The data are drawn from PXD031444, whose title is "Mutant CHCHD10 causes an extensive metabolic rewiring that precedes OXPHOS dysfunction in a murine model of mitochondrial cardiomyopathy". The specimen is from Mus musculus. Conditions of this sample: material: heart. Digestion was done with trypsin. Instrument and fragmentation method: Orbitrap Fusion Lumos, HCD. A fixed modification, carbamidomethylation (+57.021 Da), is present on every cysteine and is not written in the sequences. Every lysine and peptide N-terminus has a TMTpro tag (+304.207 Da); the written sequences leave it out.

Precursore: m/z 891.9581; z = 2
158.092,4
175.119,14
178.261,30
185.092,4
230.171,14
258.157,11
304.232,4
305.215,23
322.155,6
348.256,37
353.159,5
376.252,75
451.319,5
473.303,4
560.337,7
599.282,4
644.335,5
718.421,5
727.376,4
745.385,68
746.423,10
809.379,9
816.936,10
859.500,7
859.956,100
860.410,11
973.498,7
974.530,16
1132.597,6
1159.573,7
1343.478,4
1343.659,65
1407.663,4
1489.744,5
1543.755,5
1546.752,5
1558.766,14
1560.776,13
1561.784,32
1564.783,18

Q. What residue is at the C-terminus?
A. Arginine [R].

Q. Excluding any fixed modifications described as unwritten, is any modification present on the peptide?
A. Yes, the peptide bears oxidation on M12.

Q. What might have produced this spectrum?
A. APSWIDTGLSEM[Oxidation]R 0.99

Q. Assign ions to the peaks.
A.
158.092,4 y1-NH3
175.119,14 y1
178.261,30 ?
185.092,4 ?
230.171,14 ?
258.157,11 y2-CH4SO
304.232,4 ?
305.215,23 tag ion
322.155,6 y2
348.256,37 a1
353.159,5 ?
376.252,75 b1
451.319,5 ?
473.303,4 b2
560.337,7 b3
599.282,4 PSWID internal
644.335,5 y6-CH4SO
718.421,5 a4
727.376,4 ?
745.385,68 y7-CH4SO
746.423,10 b4
809.379,9 y7
816.936,10 ?
859.500,7 b5
859.956,100 prec-CH4SO++
860.410,11 y8-CH4SO
973.498,7 y9-CH4SO
974.530,16 b6
1132.597,6 b8
1159.573,7 y10-CH4SO
1343.478,4 ?
1343.659,65 y12-CH4SO
1407.663,4 y12
1489.744,5 ?
1543.755,5 ?
1546.752,5 ?
1558.766,14 ?
1560.776,13 ?
1561.784,32 ?
1564.783,18 ?